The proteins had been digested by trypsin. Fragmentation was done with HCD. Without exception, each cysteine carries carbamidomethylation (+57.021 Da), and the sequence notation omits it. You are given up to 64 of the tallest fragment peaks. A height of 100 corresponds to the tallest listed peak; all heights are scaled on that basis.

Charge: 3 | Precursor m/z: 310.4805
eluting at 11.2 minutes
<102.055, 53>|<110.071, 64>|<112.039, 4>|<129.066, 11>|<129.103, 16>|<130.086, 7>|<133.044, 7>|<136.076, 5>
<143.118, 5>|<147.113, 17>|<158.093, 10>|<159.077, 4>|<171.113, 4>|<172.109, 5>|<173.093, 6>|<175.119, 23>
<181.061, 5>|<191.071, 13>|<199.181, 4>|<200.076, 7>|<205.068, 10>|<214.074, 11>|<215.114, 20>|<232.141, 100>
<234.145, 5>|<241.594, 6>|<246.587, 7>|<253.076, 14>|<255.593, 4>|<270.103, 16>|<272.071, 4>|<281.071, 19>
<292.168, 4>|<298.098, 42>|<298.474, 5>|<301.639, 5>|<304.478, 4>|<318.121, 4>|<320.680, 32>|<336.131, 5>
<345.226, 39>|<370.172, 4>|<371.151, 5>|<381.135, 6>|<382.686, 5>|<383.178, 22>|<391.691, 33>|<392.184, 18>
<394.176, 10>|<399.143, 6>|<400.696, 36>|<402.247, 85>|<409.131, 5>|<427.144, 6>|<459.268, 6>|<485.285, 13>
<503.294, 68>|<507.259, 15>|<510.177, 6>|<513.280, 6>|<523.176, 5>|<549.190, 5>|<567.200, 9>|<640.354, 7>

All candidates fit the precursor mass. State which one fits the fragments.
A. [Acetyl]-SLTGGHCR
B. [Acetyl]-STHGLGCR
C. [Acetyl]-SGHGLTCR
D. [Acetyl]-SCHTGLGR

Choice D ([Acetyl]-SCHTGLGR). Match counts for b and y ions: 2 for A, 2 for B, 2 for C and 10 for D.

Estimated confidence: very strong
Ion assignments: y1+ 175.119 | y2+ 232.141 | y3+ 345.226 | y4+ 402.247 | y5+ 503.294 | y6+ 640.354 | y6++ 320.680 | y7++ 400.696 | b3+ 427.144 | b3++ 214.074 | y1-NH3+ 158.093 | y2-NH3+ 215.114 | y5-H2O+ 485.285 | y7-H2O++ 391.691 | y7-NH3++ 392.184 | b2-H2O+ 272.071 | b3-H2O+ 409.131 | b3-H2O++ 205.068 | b4-H2O+ 510.177 | b4-H2O++ 255.593 | b5-H2O+ 567.200 | a1+ 102.055 | a3+ 399.143 | precursor-H2O+++ 304.478 | int. GL-CO 143.118 | int. TG 159.077 | int. GL 171.113 | int. CH-CO 270.103 | int. CH 298.098 | immonium H 110.071 | immonium C(cam) 133.044